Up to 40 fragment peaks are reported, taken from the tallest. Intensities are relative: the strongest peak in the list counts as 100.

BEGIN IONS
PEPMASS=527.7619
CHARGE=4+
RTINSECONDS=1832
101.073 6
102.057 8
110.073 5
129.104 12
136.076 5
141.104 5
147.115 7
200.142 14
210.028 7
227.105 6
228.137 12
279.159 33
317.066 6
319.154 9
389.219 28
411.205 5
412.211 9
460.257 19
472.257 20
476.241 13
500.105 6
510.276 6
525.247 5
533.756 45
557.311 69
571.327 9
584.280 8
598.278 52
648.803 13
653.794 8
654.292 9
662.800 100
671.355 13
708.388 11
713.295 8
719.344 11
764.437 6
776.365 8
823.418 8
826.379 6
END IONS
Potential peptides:
#1 RLSDVHDQDEEINPAGGQK - 99%
Mods: none
Formula: C86H138N28O34
Precursor error: +12.1 ppm
Cleavages seen: 13 of 18
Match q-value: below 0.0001
Taxon: Leuconostoc gelidum
Stretches of unproven order: R1-D4, G16-Q18
Fragment matches:
* 662.800 = b11^2+
* 557.311 = y6
* 598.278 = b10^2+
* 533.756 = b9^2+
* 279.159 = y6^2+
* 389.219 = y4
* 472.257 = b4
* 460.257 = y5
* 200.142 = internal IN-CO
* 476.241 = b8^2+
* 671.355 = y7
* 228.137 = internal IN
* 129.104 = y1-H2O
* 708.388 = b6
* 719.344 = b12^2+
* 654.292 = b11-NH3^2+
* 412.211 = b7^2+
* 571.327 = b5
* 653.794 = b11-H2O^2+
* 776.365 = b13^2+
* 823.418 = b7
* 102.057 = imm. E
* 147.115 = y1
* 101.073 = imm. Q
* 110.073 = imm. H
* 411.205 = internal PAGGQ
* 525.247 = b9-NH3^2+

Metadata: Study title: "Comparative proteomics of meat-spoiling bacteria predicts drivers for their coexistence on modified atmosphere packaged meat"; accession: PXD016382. Recorded for this sample: material: bacterial cells; medium: meat simulation medium; time: exponential growth phase. The protein sample was treated with trypsin for digestion. Acquisition details: instrument Q Exactive HF-X, fragmentation HCD.